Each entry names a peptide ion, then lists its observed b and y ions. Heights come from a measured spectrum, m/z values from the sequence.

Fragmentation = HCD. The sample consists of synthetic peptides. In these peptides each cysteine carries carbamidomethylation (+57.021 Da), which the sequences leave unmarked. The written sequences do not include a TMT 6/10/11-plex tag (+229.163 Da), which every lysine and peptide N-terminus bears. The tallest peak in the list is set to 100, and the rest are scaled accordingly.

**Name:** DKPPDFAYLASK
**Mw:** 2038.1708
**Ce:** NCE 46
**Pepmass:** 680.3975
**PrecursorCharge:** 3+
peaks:
[345.1971,32] b1
[351.7312,9] b2++
[376.2757,18] y1
[400.2575,9] b3++
[463.3078,26] y2
[506.2974,100] b5++
[534.3448,32] y3
[579.8316,20] b6++
[615.3502,14] b7++
[647.4290,14] y4
[696.8818,2] b8++
[702.4550,8] b2
[799.5078,2] b3
[810.4922,7] y5
[881.5294,3] y6
[1011.5875,6] b5
[1028.5978,2] y7
[1158.6559,2] b6
[1229.6930,2] b7
[1240.6775,1] y9

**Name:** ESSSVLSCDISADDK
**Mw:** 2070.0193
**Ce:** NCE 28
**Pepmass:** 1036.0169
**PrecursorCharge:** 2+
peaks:
[359.2128,28] b1
[376.2757,100] y1
[446.2448,13] b2
[491.3027,74] y2
[533.2769,13] b3
[606.3297,16] y3
[620.3089,19] b4
[677.3668,13] y4
[719.3773,43] b5
[764.3987,27] y5
[832.4614,44] b6
[877.4828,49] y6
[919.4934,17] b7
[992.5098,13] y7
[1079.5240,5] b8
[1152.5404,15] y8
[1194.5510,45] b9
[1239.5724,35] y9
[1307.6350,13] b10
[1352.6565,26] y10
[1394.6671,5] b11
[1451.7250,6] y11
[1465.7042,4] b12
[1538.7570,4] y12
[1580.7311,21] b13
[1695.7581,20] b14
[1712.8210,6] y14

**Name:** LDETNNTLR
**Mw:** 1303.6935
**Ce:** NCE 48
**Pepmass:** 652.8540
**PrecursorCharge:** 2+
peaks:
[175.1190,100] y1
[288.2030,17] y2
[343.2543,25] b1
[389.2507,6] y3
[458.2812,56] b2
[503.2936,3] y4
[587.3238,25] b3
[617.3365,3] y5
[688.3715,12] b4
[718.3842,6] y6
[802.4144,15] b5
[847.4268,9] y7
[916.4573,6] b6
[962.4537,2] y8

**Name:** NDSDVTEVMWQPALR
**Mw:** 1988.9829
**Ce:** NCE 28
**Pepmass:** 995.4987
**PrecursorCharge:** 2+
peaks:
[175.1190,34] y1
[288.2030,4] y2
[344.2131,24] b1
[359.2401,2] y3
[456.2929,48] y4
[459.2401,100] b2
[546.2721,9] b3
[584.3515,19] y5
[661.2991,88] b4
[760.3675,25] b5
[770.4308,14] y6
[861.4152,10] b6
[901.4713,21] y7
[990.4578,32] b7
[1000.5397,23] y8
[1089.5261,24] b8
[1129.5823,7] y9
[1220.5667,17] b9
[1230.6300,13] y10
[1329.6984,26] y11
[1406.6460,6] b10
[1531.7573,11] y13
[1534.7045,8] b11
[1646.7843,2] y14

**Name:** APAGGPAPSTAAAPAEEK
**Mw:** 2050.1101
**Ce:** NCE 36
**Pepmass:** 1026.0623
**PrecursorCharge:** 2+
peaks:
[301.2073,100] b1
[376.2757,43] y1
[398.2601,8] b2
[469.2972,16] b3
[505.3183,21] y2
[526.3187,15] b4
[583.3401,20] b5
[634.3609,9] y3
[650.8510,2] y11++
[680.3929,3] b6
[705.3980,3] y4
[751.4300,21] b7
[802.4508,64] y5
[873.4879,18] y6
[875.9623,9] y17++
[935.5148,2] b9
[944.5250,11] y7
[1015.5621,6] y8
[1036.5625,2] b10
[1107.5996,4] b11
[1116.6099,3] y9
[1178.6367,5] b12
[1203.6418,1] y10
[1249.6738,3] b13
[1300.6946,5] y11

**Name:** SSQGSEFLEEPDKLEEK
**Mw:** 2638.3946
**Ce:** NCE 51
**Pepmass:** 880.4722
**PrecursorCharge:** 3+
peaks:
[317.2022,100] b1
[374.2261,6] y4++
[376.2757,48] y1
[404.2343,72] b2
[505.3183,29] y2
[532.2928,58] b3
[552.8551,2] y5++
[589.3143,62] b4
[634.3609,18] y3
[676.3463,68] b5
[747.4450,13] y4
[805.3889,97] b6
[952.4573,26] b7
[1065.5414,7] b8
[1194.5840,4] b9

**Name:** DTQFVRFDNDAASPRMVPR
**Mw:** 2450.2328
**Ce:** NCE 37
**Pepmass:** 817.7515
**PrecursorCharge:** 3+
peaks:
[175.1190,33] y1
[272.1717,33] y2
[345.1971,31] b1
[371.2401,7] y3
[378.2209,7] y6++
[421.7369,4] y7++
[446.2448,9] b2
[488.7743,13] b6++
[492.7740,100] y9++
[502.2806,11] y4
[550.2875,4] y10++
[574.3034,24] b3
[607.3090,25] y11++
[619.8220,62] b8++
[676.8434,7] b9++
[721.3718,31] b4
[734.3569,55] b10++
[755.4345,4] y6
[769.8755,5] b11++
[805.3940,11] b12++
[820.4402,15] b5
[848.9100,11] b13++
[897.4365,5] b14++
[984.5408,13] y9
[1054.0287,4] y18++
[1090.5414,4] b17++
[1139.0679,11] b18++
[1213.6106,4] y11
[1238.6367,5] b8
[1467.7065,5] b10

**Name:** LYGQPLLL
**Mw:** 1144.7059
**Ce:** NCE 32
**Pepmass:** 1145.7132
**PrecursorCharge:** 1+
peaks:
[245.1860,4] y2
[343.2543,35] b1
[455.3228,9] y4
[506.3176,28] b2
[563.3391,30] b3
[691.3976,100] b4
[788.4504,8] b5
[901.5345,33] b6
[1014.6185,22] b7

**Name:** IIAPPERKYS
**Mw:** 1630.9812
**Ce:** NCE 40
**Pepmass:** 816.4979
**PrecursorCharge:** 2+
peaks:
[343.2543,100] b1
[456.3383,68] b2
[527.3754,46] b3
[553.3138,11] y7++
[588.8323,2] y8++
[626.3711,10] y3
[645.3744,2] y9++
[682.4449,2] b8++
[782.4722,14] y4
[850.5236,3] b6
[1008.5676,5] y6
[1105.6204,33] y7
[1176.6575,19] y8
[1289.7415,24] y9

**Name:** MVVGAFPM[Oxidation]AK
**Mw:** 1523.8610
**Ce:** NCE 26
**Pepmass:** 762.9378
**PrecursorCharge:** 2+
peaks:
[361.2107,35] b1
[376.2757,13] y1
[460.2791,53] b2
[559.3475,66] b3
[616.3690,24] b4
[687.4061,54] b5
[691.4010,77] y4
[834.4745,100] b6
[838.4694,38] y5
[909.5065,17] y6
[966.5280,63] y7
[1065.5964,51] y8
[1078.5626,8] b8
[1149.5997,12] b9
[1164.6648,30] y9

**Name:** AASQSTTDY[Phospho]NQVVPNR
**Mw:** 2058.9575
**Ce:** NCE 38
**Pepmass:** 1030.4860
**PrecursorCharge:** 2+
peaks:
[175.1190,29] y1
[289.1619,3] y2
[301.2073,51] b1
[372.2444,40] b2
[386.2146,100] y3
[459.2765,25] b3
[485.2831,31] y4
[584.3515,10] y5
[587.3350,28] b4
[674.3671,16] b5
[712.4100,6] y6
[775.4147,11] b6
[826.4530,4] y7
[876.4624,6] b7
[991.4894,28] b8
[1069.4827,18] y8
[1184.5095,3] y9
[1234.5190,3] b9
[1285.5573,6] y10
[1348.5620,4] b10
[1386.6050,4] y11
[1473.6370,6] y12
[1476.6205,7] b11
[1575.6890,4] b12
[1674.7573,4] b13
[1688.7275,4] y14
[1759.7646,3] y15
[1885.8530,2] b15